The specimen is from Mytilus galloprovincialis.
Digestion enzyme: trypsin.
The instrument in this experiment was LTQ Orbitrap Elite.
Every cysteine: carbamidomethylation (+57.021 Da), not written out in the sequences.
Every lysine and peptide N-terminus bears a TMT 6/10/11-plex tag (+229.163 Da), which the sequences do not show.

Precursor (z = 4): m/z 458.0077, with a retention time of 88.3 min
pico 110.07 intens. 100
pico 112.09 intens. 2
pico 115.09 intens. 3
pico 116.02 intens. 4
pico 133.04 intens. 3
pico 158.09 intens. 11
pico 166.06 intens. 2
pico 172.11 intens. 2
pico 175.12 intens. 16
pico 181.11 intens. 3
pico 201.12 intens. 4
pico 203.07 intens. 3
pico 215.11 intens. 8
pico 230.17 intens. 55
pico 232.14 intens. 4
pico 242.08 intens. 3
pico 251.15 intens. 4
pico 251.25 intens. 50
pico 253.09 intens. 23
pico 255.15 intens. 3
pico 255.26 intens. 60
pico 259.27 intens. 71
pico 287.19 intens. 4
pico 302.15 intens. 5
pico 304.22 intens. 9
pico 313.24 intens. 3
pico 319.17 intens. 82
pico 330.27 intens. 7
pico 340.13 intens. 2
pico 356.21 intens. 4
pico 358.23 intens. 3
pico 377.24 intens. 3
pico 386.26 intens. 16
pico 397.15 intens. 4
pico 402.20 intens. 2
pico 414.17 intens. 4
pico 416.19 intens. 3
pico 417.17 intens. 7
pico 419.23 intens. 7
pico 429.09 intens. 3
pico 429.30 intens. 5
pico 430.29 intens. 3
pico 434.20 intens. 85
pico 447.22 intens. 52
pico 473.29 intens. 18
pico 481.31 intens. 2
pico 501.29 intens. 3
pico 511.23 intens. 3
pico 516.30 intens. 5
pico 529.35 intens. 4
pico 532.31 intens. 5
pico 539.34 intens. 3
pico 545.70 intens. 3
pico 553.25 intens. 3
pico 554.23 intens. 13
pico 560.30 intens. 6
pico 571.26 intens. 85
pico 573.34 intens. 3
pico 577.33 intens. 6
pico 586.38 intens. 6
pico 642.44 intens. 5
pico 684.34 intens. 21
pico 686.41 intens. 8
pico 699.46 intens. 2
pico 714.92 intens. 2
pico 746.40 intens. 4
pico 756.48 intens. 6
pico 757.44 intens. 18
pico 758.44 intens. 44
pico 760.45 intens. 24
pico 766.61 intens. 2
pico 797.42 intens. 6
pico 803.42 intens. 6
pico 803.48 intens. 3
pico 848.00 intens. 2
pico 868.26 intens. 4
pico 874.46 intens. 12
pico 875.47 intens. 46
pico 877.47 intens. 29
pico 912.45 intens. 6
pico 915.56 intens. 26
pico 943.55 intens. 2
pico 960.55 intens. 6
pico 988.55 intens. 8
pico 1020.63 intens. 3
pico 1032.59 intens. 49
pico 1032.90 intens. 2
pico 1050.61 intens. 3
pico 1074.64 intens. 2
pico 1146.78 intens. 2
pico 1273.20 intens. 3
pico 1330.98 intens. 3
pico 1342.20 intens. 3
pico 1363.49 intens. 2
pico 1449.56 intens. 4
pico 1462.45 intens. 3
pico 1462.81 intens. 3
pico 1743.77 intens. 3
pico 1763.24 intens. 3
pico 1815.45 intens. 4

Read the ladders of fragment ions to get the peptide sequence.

Given a precursor m/z of 458.0077 and a charge of 4+, the neutral mass equals 1828.002 Da.

Stepping through the y ions from the C-terminus, beginning from water plus a proton (19.018):
y1 175.12: +156.10 = R
y2 232.14: +57.02 = G
y3 319.17: +87.03 = S
y4 434.20: +115.03 = D
y5 571.26: +137.06 = H
y6 684.34: +113.08 = L/I
y7 797.42: +113.08 = L/I
y8 912.45: +115.03 = D
Subtracting the last y ion from MH+: 916.56 = a gap (residues unknown)

Here is the b series, read from the N-terminus and starting from a proton (1.007):
b1 287.19: +286.18 = G with the terminal +229.16
b2 447.22: +160.03 = C(+57.02)
b3 560.30: +113.08 = L/I
b5 1032.59: +472.29 = a gap that could be D + K(+229.16)

Across the two ladders, b 560.30 to the complement of y 912.45: 357.27 = K(+229.16)

The match is the peptide GCIKDIIHDSGR. Its calculated mass is 1828.003 Da. The steps do not tell L from I, so the letters chosen there are not shown by the ladders.

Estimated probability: 99%
Assigned peaks: 110.07 (imm(H)), 112.09 (imm(R-NH3)), 133.04 (imm(C(cam))), 158.09 (y1-NH3+), 175.12 (y1+), 203.07 (int(DS)), 215.11 (y2-NH3+), 230.17 (intact tag), 232.14 (y2+), 251.15 (int(IH)), 253.09 (int(HD)), 287.19 (b1+), 302.15 (y3-NH3+), 319.17 (y3+), 340.13 (int(HDS)), 397.15 (int(HDSG)), 416.19 (y4-H2O+), 417.17 (y4-NH3+), 419.23 (a2+), 434.20 (y4+), 447.22 (b2+), 473.29 (int(KD)), 532.31 (a3+), 553.25 (y5-H2O+), 554.23 (y5-NH3+), 560.30 (b3+), 571.26 (y5+), 573.34 (b6++), 586.38 (int(IKD)), 684.34 (y6+), 699.46 (int(IKDI)), 746.40 (int(CIKD)), 797.42 (y7+), 912.45 (y8+), 1032.59 (b5+)